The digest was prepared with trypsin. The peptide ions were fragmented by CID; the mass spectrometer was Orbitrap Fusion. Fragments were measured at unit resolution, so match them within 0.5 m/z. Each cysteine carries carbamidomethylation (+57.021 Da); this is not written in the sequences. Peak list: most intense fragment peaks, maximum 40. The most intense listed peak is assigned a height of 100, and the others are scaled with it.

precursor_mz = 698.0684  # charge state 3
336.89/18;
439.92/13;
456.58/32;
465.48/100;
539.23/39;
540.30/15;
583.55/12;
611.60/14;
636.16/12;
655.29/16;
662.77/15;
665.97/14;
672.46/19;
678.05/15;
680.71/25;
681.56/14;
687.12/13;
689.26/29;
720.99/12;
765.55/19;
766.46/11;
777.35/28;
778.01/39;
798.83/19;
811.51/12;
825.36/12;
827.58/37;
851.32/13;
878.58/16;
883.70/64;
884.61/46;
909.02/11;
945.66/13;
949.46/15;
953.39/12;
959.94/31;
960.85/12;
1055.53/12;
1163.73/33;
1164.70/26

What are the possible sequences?
#1 AVRPDLLLAVDQEGGRVQR [confident]

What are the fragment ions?
336.89 [y6++], 439.92 [b8++], 465.48 [y8++], 539.23 [b5], 540.30 [b5 isotope], 672.46 [y6], 720.99 [y13++], 765.55 [b7], 766.46 [b7 isotope], 777.35 [y14++], 878.58 [b8], 883.70 [y16++], 959.94 [b18++], 1163.73 [b11], 1164.70 [b11 isotope]